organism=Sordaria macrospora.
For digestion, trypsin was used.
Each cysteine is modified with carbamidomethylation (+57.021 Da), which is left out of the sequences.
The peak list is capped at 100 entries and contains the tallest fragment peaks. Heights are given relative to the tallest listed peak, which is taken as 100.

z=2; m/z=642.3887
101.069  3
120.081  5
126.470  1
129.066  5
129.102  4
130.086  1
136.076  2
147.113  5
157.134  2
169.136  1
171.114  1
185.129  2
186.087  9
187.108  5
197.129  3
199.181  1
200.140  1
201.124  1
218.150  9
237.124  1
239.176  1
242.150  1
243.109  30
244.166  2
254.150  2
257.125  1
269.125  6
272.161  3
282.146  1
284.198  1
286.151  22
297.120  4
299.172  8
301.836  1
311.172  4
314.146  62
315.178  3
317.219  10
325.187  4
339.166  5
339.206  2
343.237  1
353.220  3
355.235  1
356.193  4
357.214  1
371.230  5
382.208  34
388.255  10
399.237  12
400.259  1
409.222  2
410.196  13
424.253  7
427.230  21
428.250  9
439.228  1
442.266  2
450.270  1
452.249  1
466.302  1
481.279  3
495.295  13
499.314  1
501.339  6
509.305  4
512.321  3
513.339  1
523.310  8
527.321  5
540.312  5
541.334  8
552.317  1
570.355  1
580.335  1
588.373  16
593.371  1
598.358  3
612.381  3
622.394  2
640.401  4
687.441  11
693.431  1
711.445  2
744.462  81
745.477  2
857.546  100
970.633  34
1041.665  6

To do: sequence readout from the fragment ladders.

Precursor: m/z 642.3887; charge: 2+; neutral mass: 1282.763 Da.

Here is the y series, read from the C-terminus and starting from water plus a proton (19.018):
y1 147.113: +128.095 = K
y2 218.150: +71.037 = A
y3 317.219: +99.069 = V
y4 388.255: +71.036 = A
y5 501.339: +113.084 = L/I
y6 588.373: +87.034 = S
y7 687.441: +99.068 = V
y8 744.462: +57.021 = G
y9 857.546: +113.084 = L/I
y10 970.633: +113.087 = L/I
y11 1041.665: +71.032 = A
From the last y ion to the intact peptide (MH+): 242.11 = a gap (could be N + Q, in either order)

The b series goes from the N-terminus, and its starting value is a proton (1.007):
b(n) 129.066: +128.059 = a gap (could be Q, or A + G, in either order)
b(n) 243.109: +114.043 = N
b(n) 314.146: +71.037 = A
b(n) 427.230: +113.084 = L/I
b(n) 540.312: +113.082 = L/I

Putting the steps together: {128.059}NALLGVSLAVAK. This is not a full sequence. L stands for leucine or isoleucine, which have the same mass.

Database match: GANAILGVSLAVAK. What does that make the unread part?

128.059: GA, 128.059 by calculation
The peptide's calculated mass is 1282.761 Da.

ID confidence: 0.99
Assignments:
  101.069 a2
  129.066 b2
  129.102 y1-H2O
  130.086 y1-NH3
  147.113 y1
  157.134 int(AI-CO)
  171.114 int(LG)
  185.129 int(AI)
  186.087 int(AN)
  187.108 int(VS)
  200.140 y2-H2O
  201.124 y2-NH3
  218.150 y2
  242.150 int(AVA)
  243.109 b3
  254.150 int(SLA-H2O)
  257.125 int(ANA)
  272.161 int(SLA)
  284.198 int(ILG)
  286.151 a4
  297.120 b4-NH3
  299.172 int(NAI)
  314.146 b4
  317.219 y3
  355.235 int(AILG)
  357.214 int(LGVS)
  371.230 y4-NH3
  388.255 y4
  399.237 a5
  409.222 b5-H2O
  427.230 b5
  501.339 y5
  512.321 a6
  540.312 b6
  588.373 y6
  687.441 y7
  744.462 y8
  857.546 y9
  970.633 y10
  1041.665 y11